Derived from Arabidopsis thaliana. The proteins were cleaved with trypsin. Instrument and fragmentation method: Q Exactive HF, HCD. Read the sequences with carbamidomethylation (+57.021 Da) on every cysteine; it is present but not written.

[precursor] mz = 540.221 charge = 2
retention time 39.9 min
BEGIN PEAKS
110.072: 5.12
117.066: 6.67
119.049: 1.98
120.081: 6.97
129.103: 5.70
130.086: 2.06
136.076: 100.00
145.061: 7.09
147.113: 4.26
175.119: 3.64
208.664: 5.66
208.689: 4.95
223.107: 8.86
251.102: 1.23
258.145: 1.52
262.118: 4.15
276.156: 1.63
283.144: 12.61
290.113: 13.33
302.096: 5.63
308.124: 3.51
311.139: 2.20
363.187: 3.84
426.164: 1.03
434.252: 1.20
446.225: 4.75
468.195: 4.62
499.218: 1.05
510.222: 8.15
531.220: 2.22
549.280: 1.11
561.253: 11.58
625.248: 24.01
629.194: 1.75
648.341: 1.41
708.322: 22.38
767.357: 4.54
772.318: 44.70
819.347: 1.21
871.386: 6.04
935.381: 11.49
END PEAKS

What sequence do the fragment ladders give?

Given a precursor m/z of 540.221 and a charge of 2+, the neutral mass equals 1078.427 Da.

y series, reading in from the C-terminus, initial value water plus a proton (19.018):
y1 147.113: +128.095 = K
y2 276.156: +129.043 = E
y3 363.187: +87.031 = S
y4 510.222: +147.035 = M(+15.99)
y5 625.248: +115.026 = D
y6 772.318: +147.070 = F
y7 935.381: +163.063 = Y
Last y ion to MH+: 144.05 = possibly G + S

b series, N-terminal end first, starting from the mass of a proton (1.007):
b2 145.061: +144.054 = possibly G + S
b3 308.124: +163.063 = Y

Result: [144.054]YFDM[Oxidation]SEK, incomplete where a mass is shown.

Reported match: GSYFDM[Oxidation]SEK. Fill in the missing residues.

GS weighs 144.053, for the gap of 144.054.
Calculated mass 1078.428 Da; observed 1078.427 Da.

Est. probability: 0.99
Peak identities: 117.066 a2 | 120.081 F immonium | 129.103 y1-18 | 130.086 y1-17 | 136.076 Y immonium | 145.061 b2 | 147.113 y1 | 223.107 int(SY-28) | 251.102 int(SY) | 258.145 y2-18 | 276.156 y2 | 283.144 int(YF-28) | 290.113 b3-18 | 308.124 b3 | 311.139 int(YF) | 363.187 y3 | 426.164 int(YFD) | 446.225 y4-64 | 468.195 y7^2+ | 510.222 y4 | 531.220 p-18^2+ | 561.253 y5-64 | 625.248 y5 | 708.322 y6-64 | 772.318 y6 | 871.386 y7-64 | 935.381 y7